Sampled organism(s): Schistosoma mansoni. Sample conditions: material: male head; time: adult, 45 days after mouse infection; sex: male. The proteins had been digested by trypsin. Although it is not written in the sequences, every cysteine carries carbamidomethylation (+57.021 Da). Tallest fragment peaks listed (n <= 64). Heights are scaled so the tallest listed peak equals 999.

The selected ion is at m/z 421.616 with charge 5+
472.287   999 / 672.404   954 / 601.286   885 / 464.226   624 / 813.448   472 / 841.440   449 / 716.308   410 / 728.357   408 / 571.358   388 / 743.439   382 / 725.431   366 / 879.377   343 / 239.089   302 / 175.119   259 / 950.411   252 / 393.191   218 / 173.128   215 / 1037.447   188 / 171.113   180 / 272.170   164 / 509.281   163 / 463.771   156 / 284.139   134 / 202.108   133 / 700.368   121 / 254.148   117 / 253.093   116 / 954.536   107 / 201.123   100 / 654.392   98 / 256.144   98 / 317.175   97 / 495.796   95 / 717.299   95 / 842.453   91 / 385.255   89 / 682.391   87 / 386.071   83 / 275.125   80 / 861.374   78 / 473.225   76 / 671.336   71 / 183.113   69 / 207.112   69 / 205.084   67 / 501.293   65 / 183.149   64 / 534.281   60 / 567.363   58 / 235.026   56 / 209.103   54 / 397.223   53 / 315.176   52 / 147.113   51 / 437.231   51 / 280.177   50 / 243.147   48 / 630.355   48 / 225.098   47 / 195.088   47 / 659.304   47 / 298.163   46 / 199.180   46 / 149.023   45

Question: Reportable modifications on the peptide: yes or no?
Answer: Negative.

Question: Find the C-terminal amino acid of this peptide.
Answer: It is arginine (R).

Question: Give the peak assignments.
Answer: 175.119 y1 | 183.149 a2 | 315.176 b5-18^2 | 393.191 y3 | 397.223 b3 | 437.231 internal WIH | 464.226 y4 | 534.281 internal PWIH | 601.286 y5 | 671.336 internal PWIHH | 716.308 y6 | 728.357 internal PWIHHG | 813.448 a7 | 841.440 b7 | 861.374 y7-18 | 879.377 y7 | 950.411 y8 | 954.536 b8 | 1037.447 y9

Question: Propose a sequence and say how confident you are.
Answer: LPWIHHGILSAYDHASMR
Confidence: high, 99%
Close rivals: none
Probably co-isolated: VATVSLPR, charge 2, m/z 421.76; its peaks: 171.113 b2 | 272.170 y2 | 385.255 y3 | 472.287 y4 | 571.358 y5 | 672.404 y6 | 743.439 y7